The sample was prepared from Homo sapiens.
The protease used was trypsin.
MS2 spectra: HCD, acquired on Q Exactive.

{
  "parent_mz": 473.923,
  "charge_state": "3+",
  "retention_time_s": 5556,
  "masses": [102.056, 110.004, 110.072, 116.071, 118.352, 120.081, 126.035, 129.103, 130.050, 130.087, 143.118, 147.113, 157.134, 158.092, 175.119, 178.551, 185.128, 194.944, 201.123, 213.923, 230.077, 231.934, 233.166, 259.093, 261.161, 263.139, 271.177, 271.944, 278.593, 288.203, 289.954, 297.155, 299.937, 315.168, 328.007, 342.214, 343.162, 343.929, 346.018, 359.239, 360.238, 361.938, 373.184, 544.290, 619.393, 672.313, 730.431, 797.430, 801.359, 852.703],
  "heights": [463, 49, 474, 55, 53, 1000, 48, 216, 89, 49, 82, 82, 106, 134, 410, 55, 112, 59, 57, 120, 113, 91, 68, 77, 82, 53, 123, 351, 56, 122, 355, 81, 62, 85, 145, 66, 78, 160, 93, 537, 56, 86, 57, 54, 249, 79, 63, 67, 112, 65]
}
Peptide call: KADVEEEFLALR
Conf.: 99%
Alternatives: none
Modified residues: none; Elemental formula: C63H102N16O21; Theoretical neutral mass: 1418.7405 Da; Bonds covered: 6 of 11; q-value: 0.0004; Source protein: Proliferation marker protein Ki-67 (MKI67, P46013); Species: Homo sapiens; Precursor neutral mass: 1418.747 Da; Stretches of unproven order: K1-D3, V4-E6, F8-L9
Fragment assignments: {"y1": 175.119, "y2": 288.203, "y3": 359.239, "y5": 619.393, "b3": 315.168, "b6": 672.313, "b7": 801.359, "y1-NH3": 158.092, "y2-NH3": 271.177, "y3-NH3": 342.214, "y6-H2O": 730.431, "y9-H2O++": 544.290, "b3-H2O": 297.155, "b5-H2O++": 263.139, "internal LA-CO": 157.134, "internal LA": 185.128, "internal FL-CO": 233.166, "internal EE": 259.093, "internal FL": 261.161, "E immonium": 102.056, "F immonium": 120.081}